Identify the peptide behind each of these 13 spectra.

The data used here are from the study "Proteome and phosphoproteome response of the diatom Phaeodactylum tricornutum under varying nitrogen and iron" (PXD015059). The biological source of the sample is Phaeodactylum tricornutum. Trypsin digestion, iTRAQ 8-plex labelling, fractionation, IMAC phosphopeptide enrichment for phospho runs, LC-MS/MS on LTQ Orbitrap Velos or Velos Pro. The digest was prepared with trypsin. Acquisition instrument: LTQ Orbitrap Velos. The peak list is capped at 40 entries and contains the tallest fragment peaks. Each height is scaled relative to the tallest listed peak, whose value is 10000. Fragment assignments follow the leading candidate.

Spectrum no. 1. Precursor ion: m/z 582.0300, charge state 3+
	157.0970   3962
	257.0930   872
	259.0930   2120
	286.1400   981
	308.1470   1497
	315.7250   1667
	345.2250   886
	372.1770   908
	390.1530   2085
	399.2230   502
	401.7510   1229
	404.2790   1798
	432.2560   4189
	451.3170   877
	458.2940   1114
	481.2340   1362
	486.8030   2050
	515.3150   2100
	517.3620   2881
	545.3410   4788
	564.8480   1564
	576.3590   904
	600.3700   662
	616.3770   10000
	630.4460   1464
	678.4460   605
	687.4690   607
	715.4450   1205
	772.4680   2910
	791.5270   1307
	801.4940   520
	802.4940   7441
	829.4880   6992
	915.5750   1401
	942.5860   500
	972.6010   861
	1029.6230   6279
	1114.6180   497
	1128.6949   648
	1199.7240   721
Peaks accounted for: 157.10: internal-GV, 286.14: internal-LGD, 345.23: y3, 399.22: internal-LLGD, 404.28: b1, 432.26: y4, 517.36: b2, 545.34: y5, 576.36: prec-NH3 3+, 616.38: y6, 630.45: b3, 687.47: b4, 715.45: y7, 772.47: y8, 802.49: b5, 829.49: y9, 915.58: b6, 942.59: y10, 972.60: b7, 1029.62: b8, 1114.62: y12, 1128.69: b9, 1199.72: b10
Rank 1: [iTRAQ8plex]-VLLGDLGGVAISAVR
Chance of being right: 0.99
Protein match: DNA-directed RNA polymerase subunit alpha (rpoA, A0T0K0); Protein positions: 43-57; Taxon: Phaeodactylum tricornutum

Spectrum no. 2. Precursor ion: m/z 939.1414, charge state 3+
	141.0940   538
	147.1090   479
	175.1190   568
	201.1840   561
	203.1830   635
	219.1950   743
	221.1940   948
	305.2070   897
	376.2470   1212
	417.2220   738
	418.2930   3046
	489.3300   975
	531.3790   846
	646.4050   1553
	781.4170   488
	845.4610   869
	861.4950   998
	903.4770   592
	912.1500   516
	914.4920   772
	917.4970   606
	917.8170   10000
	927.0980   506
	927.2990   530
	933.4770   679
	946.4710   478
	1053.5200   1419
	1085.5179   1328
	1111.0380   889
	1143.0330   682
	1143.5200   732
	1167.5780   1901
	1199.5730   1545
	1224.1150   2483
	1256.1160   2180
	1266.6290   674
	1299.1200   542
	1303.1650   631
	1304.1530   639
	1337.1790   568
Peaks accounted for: 175.12: y1, 417.22: y4, 418.29: b1, 531.38: b2, 646.41: b3, 781.42: b11 2+, 861.50: b5, 917.82: prec-CH4SO 3+, 933.48: prec-NH3 3+, 946.47: b14-NH3 2+, 1053.52: y19-CH4SO 2+, 1085.52: y19 2+, 1111.04: y20-CH4SO 2+, 1143.03: y20 2+, 1167.58: y21-CH4SO 2+, 1199.57: y21 2+
Rank 1: [iTRAQ8plex]-LLDTNPNAFRDM[Oxidation]VTTFLEANGR
Chance of being right: 0.90
Protein match: magnesium chelatase (CHLH, B5Y3F4); Protein positions: 1295-1316; Taxon: Phaeodactylum tricornutum

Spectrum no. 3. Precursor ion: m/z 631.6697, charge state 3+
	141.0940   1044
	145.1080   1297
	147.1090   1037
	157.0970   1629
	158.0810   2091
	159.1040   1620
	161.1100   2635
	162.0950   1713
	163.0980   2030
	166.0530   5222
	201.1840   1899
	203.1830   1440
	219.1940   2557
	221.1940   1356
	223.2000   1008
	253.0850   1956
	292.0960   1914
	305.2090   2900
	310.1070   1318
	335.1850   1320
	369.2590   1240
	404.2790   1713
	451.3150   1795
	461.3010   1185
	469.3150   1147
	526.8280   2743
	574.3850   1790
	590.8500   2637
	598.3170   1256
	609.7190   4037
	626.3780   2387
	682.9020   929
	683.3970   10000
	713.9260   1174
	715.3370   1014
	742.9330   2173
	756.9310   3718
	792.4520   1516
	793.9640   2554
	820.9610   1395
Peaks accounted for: 166.05: y1, 253.09: y2, 292.10: y3-H2O, 305.21: whole tag, 310.11: y3, 369.26: b1 2+, 469.32: b3 2+, 526.83: b4 2+, 590.85: b5 2+, 626.38: b6 2+, 683.40: b7 2+, 756.93: b8 2+, 792.45: b9 2+, 820.96: b10 2+
Rank 1: [iTRAQ8plex]-K[iTRAQ8plex]TVDQANFAGSM[Oxidation]
Chance of being right: 0.99
Protein match: methylmalonate-semialdehyde dehydrogenase (CoA acylating) (PTTT1_LOCUS13502, A0A8J9THY1); Protein positions: 519-530; Taxon: Phaeodactylum tricornutum

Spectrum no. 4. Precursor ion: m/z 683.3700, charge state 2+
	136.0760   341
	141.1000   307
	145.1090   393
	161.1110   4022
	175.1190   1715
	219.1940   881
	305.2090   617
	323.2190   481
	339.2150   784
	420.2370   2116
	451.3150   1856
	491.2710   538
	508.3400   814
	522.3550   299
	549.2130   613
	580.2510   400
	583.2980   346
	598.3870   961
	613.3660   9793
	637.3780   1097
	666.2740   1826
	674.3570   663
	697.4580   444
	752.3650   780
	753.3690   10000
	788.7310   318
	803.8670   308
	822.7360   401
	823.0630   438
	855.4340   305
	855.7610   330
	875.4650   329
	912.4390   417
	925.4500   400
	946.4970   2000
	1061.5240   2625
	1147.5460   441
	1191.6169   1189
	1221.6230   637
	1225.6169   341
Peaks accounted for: 175.12: y1, 420.24: b1, 491.27: b2, 613.37: y5, 674.36: prec-H2O 2+, 753.37: b4, 875.47: y7, 946.50: y8, 1191.62: b8
Rank 1: [iTRAQ8plex]-DAFDPILDR
Chance of being right: 0.90
Protein match: Exocyst complex component Sec8 (PTTT1_LOCUS11857, A0A8J9TH78); Protein positions: 193-201; Taxon: Phaeodactylum tricornutum

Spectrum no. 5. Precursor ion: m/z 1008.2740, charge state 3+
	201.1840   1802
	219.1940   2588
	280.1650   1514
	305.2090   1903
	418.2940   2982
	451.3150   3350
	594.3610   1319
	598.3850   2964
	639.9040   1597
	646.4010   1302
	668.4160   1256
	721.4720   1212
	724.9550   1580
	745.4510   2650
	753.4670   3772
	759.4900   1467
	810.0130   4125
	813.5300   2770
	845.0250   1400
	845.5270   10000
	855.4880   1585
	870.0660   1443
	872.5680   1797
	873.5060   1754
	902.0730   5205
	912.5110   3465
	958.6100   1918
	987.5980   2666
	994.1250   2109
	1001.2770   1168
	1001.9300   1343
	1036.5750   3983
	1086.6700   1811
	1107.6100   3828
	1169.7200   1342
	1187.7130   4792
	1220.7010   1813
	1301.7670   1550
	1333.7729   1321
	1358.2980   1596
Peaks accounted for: 305.21: whole tag, 418.29: b1, 451.32: y1, 598.39: y2, 639.90: b6 2+, 668.42: b7 2+, 724.96: b8 2+, 745.45: y3, 753.47: b9 2+, 810.01: b10 2+, 845.53: b11 2+, 873.51: y4, 902.07: b12 2+, 958.61: b13 2+, 994.13: b14 2+, 1036.58: y5, 1107.61: y6, 1220.70: y7, 1333.77: y8
Rank 1: [iTRAQ8plex]-LM[Oxidation]K[iTRAQ8plex]PAIGIGLALLAYQFFK[iTRAQ8plex]
Chance of being right: 0.99
Protein match: Uncharacterized protein (PTTT1_LOCUS14967, A0A8J9S3N4); Protein positions: 19-37; Taxon: Phaeodactylum tricornutum

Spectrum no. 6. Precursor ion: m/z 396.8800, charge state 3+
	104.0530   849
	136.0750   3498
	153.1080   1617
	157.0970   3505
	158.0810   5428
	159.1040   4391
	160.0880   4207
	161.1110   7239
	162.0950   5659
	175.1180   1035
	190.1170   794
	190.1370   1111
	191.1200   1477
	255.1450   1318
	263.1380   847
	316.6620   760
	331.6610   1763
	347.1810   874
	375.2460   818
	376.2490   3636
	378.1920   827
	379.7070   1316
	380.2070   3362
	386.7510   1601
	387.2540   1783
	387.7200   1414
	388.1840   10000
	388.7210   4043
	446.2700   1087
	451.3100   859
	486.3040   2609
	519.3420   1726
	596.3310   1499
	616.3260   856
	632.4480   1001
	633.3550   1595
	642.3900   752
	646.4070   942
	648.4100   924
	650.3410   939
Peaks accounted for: 104.05: immonium M, 136.08: immonium Y, 175.12: y1, 316.66: y6-H2O 2+, 376.25: b1, 446.27: y4, 596.33: b3
Rank 1: [iTRAQ8plex]-AYGM[Oxidation]TVAR
Chance of being right: 0.90
Protein match: 2-hydroxyacid dehydrogenase (PHATRDRAFT_bd1469, B7S4E4); Protein positions: 63-70; Taxon: Phaeodactylum tricornutum

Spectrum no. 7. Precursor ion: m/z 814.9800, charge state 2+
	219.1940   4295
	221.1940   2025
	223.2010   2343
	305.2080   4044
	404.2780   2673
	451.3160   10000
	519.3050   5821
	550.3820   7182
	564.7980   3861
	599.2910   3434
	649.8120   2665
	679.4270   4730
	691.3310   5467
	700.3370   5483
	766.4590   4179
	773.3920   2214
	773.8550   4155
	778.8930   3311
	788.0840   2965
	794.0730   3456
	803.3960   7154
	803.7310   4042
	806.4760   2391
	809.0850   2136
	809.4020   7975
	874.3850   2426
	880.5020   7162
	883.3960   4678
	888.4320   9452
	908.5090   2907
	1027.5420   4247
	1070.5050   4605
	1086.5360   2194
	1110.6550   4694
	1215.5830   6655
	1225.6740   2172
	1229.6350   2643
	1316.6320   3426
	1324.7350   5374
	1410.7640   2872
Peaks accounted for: 404.28: b1, 451.32: y1, 519.31: b2, 806.48: prec-NH3 2+, 880.50: a5, 908.51: b5, 1110.66: y7, 1225.67: y8
Rank 1: [iTRAQ8plex]-VDFELAAQK[iTRAQ8plex]
Chance of being right: 0.95
Protein match: Adenylosuccinate lyase (PTTT1_LOCUS28640, A0A8J9S8I6); Protein positions: 85-93; Taxon: Phaeodactylum tricornutum

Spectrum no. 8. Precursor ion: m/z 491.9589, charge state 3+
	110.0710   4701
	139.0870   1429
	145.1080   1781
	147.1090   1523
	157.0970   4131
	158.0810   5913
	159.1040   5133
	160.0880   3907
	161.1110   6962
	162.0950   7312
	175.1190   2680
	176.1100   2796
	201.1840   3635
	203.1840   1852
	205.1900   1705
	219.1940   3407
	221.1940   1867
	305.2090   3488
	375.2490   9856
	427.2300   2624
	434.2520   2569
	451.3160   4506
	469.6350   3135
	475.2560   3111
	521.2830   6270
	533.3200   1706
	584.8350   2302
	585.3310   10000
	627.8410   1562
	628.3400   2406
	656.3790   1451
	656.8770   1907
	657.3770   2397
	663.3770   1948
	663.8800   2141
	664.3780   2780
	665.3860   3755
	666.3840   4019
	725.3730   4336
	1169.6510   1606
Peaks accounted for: 375.25: y4 2+, 451.32: y1, 725.37: b4
Rank 1: [iTRAQ8plex]-ASFDAARK[iTRAQ8plex]
Chance of being right: 0.90
Protein match: Uncharacterized protein (PTTT1_LOCUS34870, A0A8J9SRC8); Protein positions: 45-52; Taxon: Phaeodactylum tricornutum

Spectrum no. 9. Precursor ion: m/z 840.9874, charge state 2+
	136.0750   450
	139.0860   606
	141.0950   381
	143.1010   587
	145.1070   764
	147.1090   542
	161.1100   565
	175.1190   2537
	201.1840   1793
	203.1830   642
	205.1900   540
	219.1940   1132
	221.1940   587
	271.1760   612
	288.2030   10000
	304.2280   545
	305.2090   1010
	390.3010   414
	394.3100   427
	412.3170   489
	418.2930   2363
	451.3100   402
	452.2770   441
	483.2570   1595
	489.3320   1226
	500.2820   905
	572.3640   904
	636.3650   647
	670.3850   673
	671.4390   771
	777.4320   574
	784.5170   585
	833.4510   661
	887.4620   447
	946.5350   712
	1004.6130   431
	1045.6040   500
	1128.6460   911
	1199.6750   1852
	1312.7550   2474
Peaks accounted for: 136.08: immonium Y, 175.12: y1, 271.18: y2-NH3, 288.20: y2, 390.30: a1, 418.29: b1, 483.26: y4-NH3, 489.33: b2, 500.28: y4, 636.37: b3, 670.39: y6, 671.44: b4-CH4SO, 784.52: b5-CH4SO, 833.45: y7, 946.54: y8, 1004.61: b7-CH4SO, 1045.60: y9, 1128.65: y10-CH4SO, 1199.68: y11-CH4SO
Rank 1: [iTRAQ8plex]-LAM[Oxidation]VLYGIPDIR
Chance of being right: 0.99
Protein match: phenylalanine--tRNA ligase (PTTT1_LOCUS8898, A0A8J9X231); Protein positions: 278-289; Taxon: Phaeodactylum tricornutum

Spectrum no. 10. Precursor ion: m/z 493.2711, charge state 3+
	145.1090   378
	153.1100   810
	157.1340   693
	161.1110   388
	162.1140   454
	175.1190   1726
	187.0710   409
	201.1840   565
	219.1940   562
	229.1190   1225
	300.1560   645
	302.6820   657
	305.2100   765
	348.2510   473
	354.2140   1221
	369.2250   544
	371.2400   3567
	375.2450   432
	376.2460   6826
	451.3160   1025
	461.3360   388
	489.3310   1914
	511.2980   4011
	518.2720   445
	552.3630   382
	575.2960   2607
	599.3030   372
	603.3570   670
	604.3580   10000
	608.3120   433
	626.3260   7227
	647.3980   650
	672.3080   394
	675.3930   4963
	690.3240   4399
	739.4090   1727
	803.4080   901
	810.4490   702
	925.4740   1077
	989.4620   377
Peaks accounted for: 175.12: y1, 187.07: internal-DA, 229.12: internal-ID, 300.16: internal-IDA, 305.21: whole tag, 348.25: a1, 354.21: y3-NH3, 371.24: y3, 376.25: b1, 461.34: a2, 489.33: b2, 511.30: y5-CH4SO, 518.27: y4, 575.30: y5, 604.36: b3, 626.33: y6-CH4SO, 647.40: a4, 672.31: y6-H2O, 675.39: b4, 690.32: y6, 739.41: y7-CH4SO, 803.41: y7, 925.47: y9-CH4SO, 989.46: y9
Rank 1: [iTRAQ8plex]-AIDALDGM[Oxidation]PVR
Chance of being right: 0.99
Protein match: RRM domain-containing protein (PTTT1_LOCUS49094, A0A8J9TDL2); Protein positions: 60-70; Taxon: Phaeodactylum tricornutum

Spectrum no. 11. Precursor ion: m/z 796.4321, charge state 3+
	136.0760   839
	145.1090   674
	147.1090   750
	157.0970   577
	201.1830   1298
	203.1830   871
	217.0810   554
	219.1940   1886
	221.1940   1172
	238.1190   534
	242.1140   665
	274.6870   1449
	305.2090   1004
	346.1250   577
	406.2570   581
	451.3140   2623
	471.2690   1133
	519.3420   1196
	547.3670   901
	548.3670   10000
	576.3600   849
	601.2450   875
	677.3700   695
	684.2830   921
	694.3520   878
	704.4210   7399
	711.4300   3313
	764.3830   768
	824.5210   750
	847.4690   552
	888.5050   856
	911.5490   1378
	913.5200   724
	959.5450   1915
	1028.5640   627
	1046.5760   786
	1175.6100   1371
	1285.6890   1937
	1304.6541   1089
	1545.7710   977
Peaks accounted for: 136.08: immonium Y, 217.08: internal-SE, 274.69: y2 2+, 305.21: whole tag, 346.13: internal-SEE, 406.26: b1, 451.31: y1, 519.34: b2, 548.37: y2, 576.36: b3, 601.25: internal-PSASEE, 704.42: b4, 711.43: y3, 824.52: y4, 888.51: b6, 911.55: y5, 959.55: b7, 1028.56: b8-H2O, 1046.58: b8, 1175.61: b9, 1304.65: b10, 1545.77: b13-H2O
Rank 1: [iTRAQ8plex]-TLGQPSASEETASLYPK[iTRAQ8plex]
Chance of being right: 0.99
Protein match: 26S proteasome regulatory subunit Rpn7 N-terminal domain-containing protein (PTTT1_LOCUS26350, A0A8J9X5J5); Protein positions: 19-35; Taxon: Phaeodactylum tricornutum

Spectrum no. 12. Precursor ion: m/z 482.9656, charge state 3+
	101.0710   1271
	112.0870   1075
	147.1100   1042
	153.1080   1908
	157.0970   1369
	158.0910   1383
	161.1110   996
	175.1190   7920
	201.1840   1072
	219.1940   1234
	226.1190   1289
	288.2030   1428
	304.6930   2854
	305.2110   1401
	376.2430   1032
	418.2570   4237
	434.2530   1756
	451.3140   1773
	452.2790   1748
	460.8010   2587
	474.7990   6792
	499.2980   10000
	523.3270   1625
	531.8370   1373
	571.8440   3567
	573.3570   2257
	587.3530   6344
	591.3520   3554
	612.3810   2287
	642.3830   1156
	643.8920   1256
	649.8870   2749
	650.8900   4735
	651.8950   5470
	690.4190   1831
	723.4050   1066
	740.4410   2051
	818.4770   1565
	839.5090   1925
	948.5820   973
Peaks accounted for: 101.07: immonium Q, 112.09: immonium R-NH3, 158.09: y1-NH3, 175.12: y1, 226.12: internal-PQ, 304.69: b2 2+, 305.21: whole tag, 418.26: b4 2+, 452.28: b1, 474.80: b5 2+, 499.30: y4, 523.33: b6 2+, 587.35: b7 2+, 591.35: b2-NH3, 612.38: y5, 690.42: b3-NH3, 723.41: y6-NH3, 740.44: y6, 818.48: b4-NH3, 839.51: y7, 948.58: b5
Rank 1: [iTRAQ8plex]-FRVQLPQVR
Chance of being right: 0.99
Protein match: Single-stranded DNA-binding protein (ycf41, A0A6B9XN38); Protein positions: 31-39; Taxon: Phaeodactylum tricornutum

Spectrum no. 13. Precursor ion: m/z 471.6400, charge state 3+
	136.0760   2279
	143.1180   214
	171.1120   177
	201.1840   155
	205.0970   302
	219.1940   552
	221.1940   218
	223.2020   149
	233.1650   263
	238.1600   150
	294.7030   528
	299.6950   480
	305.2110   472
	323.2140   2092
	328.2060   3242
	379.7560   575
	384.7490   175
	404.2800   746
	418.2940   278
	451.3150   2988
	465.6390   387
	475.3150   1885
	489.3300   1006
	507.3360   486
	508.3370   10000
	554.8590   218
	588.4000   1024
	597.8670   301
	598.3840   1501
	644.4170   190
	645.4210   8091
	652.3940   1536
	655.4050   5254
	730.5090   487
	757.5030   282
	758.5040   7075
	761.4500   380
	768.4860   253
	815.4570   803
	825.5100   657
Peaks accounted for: 205.10: internal-FG, 305.21: whole tag, 323.21: b3 2+, 328.21: y3 2+, 379.76: b4 2+, 384.75: y4 2+, 451.32: y1, 465.64: prec-H2O 3+, 489.33: b2, 508.34: y2, 655.41: y3, 758.50: b4, 768.49: y4
Rank 1: [iTRAQ8plex]-ALRLFGK[iTRAQ8plex]
Chance of being right: 0.90
Protein match: Uncharacterized protein (PTTT1_LOCUS42449, A0A8J9SEK3); Protein positions: 175-181; Taxon: Phaeodactylum tricornutum